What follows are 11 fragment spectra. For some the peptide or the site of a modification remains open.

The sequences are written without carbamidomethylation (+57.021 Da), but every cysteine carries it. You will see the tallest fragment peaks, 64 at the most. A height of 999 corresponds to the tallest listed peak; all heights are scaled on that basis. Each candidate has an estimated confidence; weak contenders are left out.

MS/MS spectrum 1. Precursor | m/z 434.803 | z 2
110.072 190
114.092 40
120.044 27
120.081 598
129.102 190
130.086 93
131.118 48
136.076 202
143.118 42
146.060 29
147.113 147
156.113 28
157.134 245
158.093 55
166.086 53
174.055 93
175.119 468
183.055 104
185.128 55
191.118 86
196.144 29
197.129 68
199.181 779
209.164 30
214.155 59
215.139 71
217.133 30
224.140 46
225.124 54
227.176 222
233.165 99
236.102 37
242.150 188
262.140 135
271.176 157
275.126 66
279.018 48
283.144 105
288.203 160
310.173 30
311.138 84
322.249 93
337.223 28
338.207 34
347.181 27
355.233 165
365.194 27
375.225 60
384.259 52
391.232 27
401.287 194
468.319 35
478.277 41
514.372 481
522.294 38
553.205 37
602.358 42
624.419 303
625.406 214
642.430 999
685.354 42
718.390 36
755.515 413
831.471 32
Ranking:
1. ILQLILR (80%)
2. LLQLLLR (15%)
Annotated peaks (first sequence): {"y1": 175.12, "y2": 288.20, "y3": 401.29, "y4": 514.37, "y5": 642.43, "y6": 755.52, "b2": 227.18, "b3": 355.23, "b4": 468.32, "y1-NH3": 158.09, "y2-NH3": 271.18, "y3-NH3": 384.26, "y5-NH3": 625.41, "b2-H2O": 209.16, "b3-H2O": 337.22, "b3-NH3": 338.21, "a2": 199.18, "int(LQ-CO)": 214.16, "int(LQ)": 242.15}

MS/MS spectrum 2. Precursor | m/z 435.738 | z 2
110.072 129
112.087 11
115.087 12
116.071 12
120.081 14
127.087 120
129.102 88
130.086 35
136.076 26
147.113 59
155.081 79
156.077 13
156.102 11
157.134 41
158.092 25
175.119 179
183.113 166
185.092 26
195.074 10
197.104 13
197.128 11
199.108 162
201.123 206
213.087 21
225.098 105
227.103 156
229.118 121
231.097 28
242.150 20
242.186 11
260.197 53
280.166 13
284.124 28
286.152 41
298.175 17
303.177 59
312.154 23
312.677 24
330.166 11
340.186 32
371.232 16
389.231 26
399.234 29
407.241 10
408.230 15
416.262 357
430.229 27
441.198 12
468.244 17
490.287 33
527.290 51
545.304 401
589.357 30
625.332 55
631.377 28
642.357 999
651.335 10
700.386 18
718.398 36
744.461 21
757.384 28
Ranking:
1. LDPELQR (65%)
2. IDPEIQR (30%)
Annotated peaks (first sequence): {"y1": 175.12, "y2": 303.18, "y3": 416.26, "y4": 545.30, "y5": 642.36, "y6": 757.38, "b2": 229.12, "y1-NH3": 158.09, "y2-NH3": 286.15, "y3-NH3": 399.23, "y4-H2O": 527.29, "y5-NH3": 625.33, "y5-H2O++": 312.68, "a2": 201.12, "a3": 298.18, "int(DP-CO)": 185.09, "int(PE-CO)": 199.11, "int(DP)": 213.09, "int(PE)": 227.10, "int(LQ)": 242.15, "int(PEL)": 340.19, "int(PELQ)": 468.24, "immonium R-NH3": 112.09}

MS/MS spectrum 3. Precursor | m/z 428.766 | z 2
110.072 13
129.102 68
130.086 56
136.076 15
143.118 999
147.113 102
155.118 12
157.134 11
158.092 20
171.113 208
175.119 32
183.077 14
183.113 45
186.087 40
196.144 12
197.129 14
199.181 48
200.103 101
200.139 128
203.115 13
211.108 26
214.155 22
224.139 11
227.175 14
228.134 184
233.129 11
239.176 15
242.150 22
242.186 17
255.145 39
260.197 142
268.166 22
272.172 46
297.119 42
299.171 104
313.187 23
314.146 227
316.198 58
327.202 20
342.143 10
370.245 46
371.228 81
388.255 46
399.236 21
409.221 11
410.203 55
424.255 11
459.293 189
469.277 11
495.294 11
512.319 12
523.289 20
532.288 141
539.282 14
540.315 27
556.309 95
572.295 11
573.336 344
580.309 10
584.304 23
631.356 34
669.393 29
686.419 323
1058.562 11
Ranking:
1. GLLNAQIK (95%)
Annotated peaks: {"y1": 147.11, "y2": 260.20, "y3": 388.26, "y4": 459.29, "y5": 573.34, "y6": 686.42, "b2": 171.11, "b5": 469.28, "y1-H2O": 129.10, "y1-NH3": 130.09, "y2-H2O": 242.19, "y3-H2O": 370.25, "y3-NH3": 371.23, "y5-NH3": 556.31, "y6-NH3": 669.39, "b6-NH3": 580.31, "a2": 143.12, "int(NA-CO)": 158.09, "int(NA)": 186.09, "int(LL-CO)": 199.18, "int(AQ)": 200.10, "int(LN-CO)": 200.14, "int(QI-CO)": 214.16, "int(LL)": 227.18, "int(LN)": 228.13, "int(QI)": 242.15, "int(LNA)": 299.17, "int(AQI)": 313.19, "int(NAQ)": 314.15}

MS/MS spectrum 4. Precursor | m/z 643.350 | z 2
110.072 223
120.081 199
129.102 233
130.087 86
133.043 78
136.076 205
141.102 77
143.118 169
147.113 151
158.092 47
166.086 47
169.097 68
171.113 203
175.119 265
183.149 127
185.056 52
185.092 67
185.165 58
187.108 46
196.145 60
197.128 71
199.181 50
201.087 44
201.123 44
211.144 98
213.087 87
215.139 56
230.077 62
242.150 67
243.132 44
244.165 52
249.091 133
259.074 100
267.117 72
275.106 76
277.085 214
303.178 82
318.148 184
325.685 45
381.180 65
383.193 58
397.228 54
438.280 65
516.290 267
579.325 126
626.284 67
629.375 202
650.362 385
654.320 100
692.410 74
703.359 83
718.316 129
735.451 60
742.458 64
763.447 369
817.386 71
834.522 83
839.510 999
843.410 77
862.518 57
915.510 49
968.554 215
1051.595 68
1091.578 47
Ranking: unknown

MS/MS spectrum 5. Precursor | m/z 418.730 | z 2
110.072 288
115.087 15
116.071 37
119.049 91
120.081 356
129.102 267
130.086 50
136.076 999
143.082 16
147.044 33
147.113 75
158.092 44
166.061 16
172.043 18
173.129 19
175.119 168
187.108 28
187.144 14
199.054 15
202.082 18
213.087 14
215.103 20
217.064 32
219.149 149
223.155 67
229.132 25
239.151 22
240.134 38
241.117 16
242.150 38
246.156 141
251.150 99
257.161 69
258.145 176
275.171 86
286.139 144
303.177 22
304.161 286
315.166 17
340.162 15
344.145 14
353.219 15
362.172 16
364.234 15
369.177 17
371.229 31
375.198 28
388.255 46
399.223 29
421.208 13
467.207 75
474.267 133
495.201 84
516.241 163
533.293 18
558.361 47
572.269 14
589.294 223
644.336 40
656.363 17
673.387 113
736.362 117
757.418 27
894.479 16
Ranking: unidentified

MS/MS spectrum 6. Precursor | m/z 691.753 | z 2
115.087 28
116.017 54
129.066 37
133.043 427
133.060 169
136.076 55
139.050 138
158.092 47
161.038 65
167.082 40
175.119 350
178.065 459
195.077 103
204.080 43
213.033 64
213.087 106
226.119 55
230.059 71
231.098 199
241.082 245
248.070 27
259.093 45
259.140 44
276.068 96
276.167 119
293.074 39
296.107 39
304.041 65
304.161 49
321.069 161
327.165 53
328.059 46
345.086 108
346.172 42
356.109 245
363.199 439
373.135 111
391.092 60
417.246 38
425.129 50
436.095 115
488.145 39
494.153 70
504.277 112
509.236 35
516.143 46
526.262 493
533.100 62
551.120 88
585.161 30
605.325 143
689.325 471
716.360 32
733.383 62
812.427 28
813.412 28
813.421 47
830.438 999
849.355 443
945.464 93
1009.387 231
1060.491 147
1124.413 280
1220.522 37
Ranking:
1. EEDCCYYSTR (99%)
Annotated peaks: {"y1": 175.12, "y2": 276.17, "y3": 363.20, "y4": 526.26, "y5": 689.33, "y6": 849.36, "y7": 1009.39, "y8": 1124.41, "b2": 259.09, "y1-NH3": 158.09, "y2-NH3": 259.14, "y3-NH3": 346.17, "y4-NH3": 509.24, "b2-H2O": 241.08, "b3-H2O": 356.11, "b4-H2O": 516.14, "a2": 231.10, "int(DC-CO)": 248.07, "int(DC)": 276.07, "int(CC-CO)": 293.07, "int(CC)": 321.07, "int(DCC)": 436.10, "immonium C(cam)": 133.04, "immonium Y": 136.08}

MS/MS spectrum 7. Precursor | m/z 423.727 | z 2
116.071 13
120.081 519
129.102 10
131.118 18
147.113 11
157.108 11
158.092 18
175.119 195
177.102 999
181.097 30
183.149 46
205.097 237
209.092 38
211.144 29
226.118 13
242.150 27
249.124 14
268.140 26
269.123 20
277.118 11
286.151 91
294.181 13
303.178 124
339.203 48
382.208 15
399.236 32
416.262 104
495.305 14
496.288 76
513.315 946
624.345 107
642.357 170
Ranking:
1. GFEPLQR (95%)
Annotated peaks: {"y1": 175.12, "y2": 303.18, "y3": 416.26, "y4": 513.32, "y5": 642.36, "b2": 205.10, "y1-H2O": 157.11, "y1-NH3": 158.09, "y2-NH3": 286.15, "y3-NH3": 399.24, "y4-H2O": 495.31, "y4-NH3": 496.29, "y5-H2O": 624.35, "a2": 177.10, "int(PL-CO)": 183.15, "int(PL)": 211.14, "int(LQ)": 242.15, "int(FE-CO)": 249.12, "int(FE)": 277.12, "int(PLQ)": 339.20, "immonium F": 120.08}

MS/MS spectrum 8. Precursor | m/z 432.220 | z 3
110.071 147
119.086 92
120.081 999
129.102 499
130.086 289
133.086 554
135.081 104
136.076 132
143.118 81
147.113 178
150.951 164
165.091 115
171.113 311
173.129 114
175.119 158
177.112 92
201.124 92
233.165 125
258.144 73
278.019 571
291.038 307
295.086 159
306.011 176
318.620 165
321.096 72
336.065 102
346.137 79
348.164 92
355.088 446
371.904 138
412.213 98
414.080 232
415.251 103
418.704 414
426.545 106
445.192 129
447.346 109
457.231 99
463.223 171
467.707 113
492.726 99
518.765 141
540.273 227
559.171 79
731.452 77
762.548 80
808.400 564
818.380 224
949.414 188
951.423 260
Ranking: unidentified

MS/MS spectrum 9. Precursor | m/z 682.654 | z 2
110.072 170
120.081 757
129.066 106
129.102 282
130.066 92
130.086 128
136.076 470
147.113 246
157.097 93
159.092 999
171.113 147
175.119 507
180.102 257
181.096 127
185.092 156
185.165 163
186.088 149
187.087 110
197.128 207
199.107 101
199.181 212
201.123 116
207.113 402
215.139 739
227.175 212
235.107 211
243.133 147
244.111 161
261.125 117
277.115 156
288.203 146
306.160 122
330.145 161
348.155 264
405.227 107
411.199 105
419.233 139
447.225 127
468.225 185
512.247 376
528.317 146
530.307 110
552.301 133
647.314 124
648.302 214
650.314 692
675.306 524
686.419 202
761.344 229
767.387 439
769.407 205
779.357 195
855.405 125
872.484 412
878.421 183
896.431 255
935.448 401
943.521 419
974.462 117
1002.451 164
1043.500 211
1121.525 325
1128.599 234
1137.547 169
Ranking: unidentified

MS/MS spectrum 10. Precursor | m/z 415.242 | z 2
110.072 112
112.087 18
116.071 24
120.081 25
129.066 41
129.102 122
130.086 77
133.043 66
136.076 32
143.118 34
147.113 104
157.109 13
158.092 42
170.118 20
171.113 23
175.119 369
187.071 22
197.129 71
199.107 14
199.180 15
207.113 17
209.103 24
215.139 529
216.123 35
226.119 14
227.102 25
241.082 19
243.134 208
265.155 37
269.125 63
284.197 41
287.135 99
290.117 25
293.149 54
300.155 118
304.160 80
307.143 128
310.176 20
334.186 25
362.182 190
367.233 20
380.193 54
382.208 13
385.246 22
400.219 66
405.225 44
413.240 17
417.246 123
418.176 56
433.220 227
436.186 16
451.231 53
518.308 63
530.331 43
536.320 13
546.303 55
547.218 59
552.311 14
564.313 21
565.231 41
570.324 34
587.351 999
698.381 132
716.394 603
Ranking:
1. IEGLIER (95%)
Annotated peaks: {"y1": 175.12, "y2": 304.16, "y3": 417.25, "y4": 530.33, "y5": 587.35, "y6": 716.39, "b2": 243.13, "b3": 300.16, "b4": 413.24, "y1-H2O": 157.11, "y1-NH3": 158.09, "y2-NH3": 287.14, "y3-NH3": 400.22, "y5-NH3": 570.32, "y6-H2O": 698.38, "a2": 215.14, "a4": 385.25, "int(GL-CO)": 143.12, "int(GL)": 171.11, "int(EG)": 187.07, "int(GLI)": 284.20, "immonium R-NH3": 112.09}

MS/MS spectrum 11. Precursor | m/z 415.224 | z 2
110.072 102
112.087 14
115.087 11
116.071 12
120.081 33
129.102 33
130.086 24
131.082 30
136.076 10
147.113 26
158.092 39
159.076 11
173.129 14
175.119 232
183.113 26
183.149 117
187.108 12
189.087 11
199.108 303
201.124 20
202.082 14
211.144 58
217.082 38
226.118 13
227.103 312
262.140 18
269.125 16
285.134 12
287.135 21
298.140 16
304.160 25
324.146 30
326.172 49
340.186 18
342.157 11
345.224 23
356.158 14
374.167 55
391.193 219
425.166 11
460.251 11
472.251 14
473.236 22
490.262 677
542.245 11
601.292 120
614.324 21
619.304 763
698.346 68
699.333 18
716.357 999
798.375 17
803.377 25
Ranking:
1. LPEVSER (95%)
Annotated peaks: {"y1": 175.12, "y2": 304.16, "y3": 391.19, "y4": 490.26, "y5": 619.30, "y6": 716.36, "b2": 211.14, "b3": 340.19, "y1-NH3": 158.09, "y2-NH3": 287.14, "y3-NH3": 374.17, "y4-H2O": 472.25, "y4-NH3": 473.24, "y5-H2O": 601.29, "y6-H2O": 698.35, "y6-NH3": 699.33, "a2": 183.15, "int(VS)": 187.11, "int(SE-CO)": 189.09, "int(PE-CO)": 199.11, "int(SE)": 217.08, "int(PE)": 227.10, "int(PEV)": 326.17, "int(PEVSE)": 542.25, "immonium R-NH3": 112.09}

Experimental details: Species in the dataset: Spodoptera frugiperda and Trichoplusia ni. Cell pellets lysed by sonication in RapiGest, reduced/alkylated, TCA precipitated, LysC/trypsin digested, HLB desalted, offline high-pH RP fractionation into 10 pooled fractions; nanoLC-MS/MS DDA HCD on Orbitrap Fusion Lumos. Proteolysis: trypsin. Peaks come from MaxQuant's processed lists, in which most multiply charged fragments are given as 1+.